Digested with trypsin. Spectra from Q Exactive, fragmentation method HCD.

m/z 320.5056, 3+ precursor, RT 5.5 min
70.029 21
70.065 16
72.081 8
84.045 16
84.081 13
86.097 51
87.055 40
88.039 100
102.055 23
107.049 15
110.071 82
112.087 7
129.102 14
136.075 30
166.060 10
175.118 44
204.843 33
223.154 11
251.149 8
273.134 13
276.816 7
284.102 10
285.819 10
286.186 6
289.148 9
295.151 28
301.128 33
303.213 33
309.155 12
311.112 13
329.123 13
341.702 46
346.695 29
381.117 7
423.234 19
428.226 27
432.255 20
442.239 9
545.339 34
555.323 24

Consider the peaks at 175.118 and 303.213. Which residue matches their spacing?
Peak-to-peak difference 128.095; matches lysine (K), residue mass 128.095.

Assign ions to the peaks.
175.118 (y1) | 303.213 (y2) | 432.255 (y3) | 545.339 (y4) | 341.702 (y5^2) | 423.234 (y6^2) | 286.186 (y2-NH3) | 87.055 (a1) | 223.154 (internal-HI-CO) | 251.149 (internal-HI) | 273.134 (internal-YH-CO) | 301.128 (internal-YH) | 84.045 (E-H2O immonium) | 84.081 (K-NH3 immonium) | 86.097 (L/I immonium) | 102.055 (E immonium) | 110.071 (H immonium) | 112.087 (R-NH3 immonium) | 136.075 (Y immonium)

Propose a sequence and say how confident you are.
NYHIEKR
Confidence: 0.99